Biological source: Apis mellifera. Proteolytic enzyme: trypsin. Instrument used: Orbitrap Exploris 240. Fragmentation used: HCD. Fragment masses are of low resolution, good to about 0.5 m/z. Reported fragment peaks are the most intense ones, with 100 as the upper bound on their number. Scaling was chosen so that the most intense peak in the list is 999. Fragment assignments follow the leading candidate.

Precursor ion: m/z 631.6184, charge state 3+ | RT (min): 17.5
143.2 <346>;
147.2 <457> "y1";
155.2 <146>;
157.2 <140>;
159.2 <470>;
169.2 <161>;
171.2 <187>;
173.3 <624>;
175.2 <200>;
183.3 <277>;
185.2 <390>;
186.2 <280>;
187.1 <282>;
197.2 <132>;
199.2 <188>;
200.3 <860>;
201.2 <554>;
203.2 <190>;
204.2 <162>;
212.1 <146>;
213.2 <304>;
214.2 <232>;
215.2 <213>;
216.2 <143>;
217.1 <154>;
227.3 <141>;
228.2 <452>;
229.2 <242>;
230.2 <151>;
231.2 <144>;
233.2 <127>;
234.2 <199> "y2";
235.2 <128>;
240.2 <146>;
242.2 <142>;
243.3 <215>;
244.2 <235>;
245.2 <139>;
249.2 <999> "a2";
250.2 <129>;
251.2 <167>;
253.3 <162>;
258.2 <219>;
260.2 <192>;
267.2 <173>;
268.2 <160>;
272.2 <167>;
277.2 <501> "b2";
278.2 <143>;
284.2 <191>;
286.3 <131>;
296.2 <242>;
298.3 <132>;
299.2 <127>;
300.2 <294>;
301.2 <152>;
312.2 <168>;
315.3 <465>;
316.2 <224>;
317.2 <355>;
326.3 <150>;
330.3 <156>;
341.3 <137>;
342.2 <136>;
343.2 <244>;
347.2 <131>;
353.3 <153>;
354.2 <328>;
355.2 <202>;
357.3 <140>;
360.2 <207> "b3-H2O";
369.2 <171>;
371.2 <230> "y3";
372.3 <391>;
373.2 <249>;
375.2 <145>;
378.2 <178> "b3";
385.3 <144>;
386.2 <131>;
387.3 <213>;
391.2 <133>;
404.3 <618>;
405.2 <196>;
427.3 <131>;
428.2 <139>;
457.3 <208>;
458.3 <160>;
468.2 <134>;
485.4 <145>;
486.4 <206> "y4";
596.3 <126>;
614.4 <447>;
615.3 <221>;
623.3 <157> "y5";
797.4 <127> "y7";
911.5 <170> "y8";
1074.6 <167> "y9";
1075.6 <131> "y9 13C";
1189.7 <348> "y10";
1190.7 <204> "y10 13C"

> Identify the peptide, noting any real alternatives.
FETVNIDYNSSHDHSK, high, 99%

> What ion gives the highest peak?
Peak m/z 249.2 -> a2: the first 2 residues (FE), charge 1+, minus CO.

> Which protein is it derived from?
Deoxyribonuclease-2-alpha (413489, A0A7M7R985), residues 304 to 319.

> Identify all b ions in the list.
b2 and b3.

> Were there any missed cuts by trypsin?
Zero missed sites.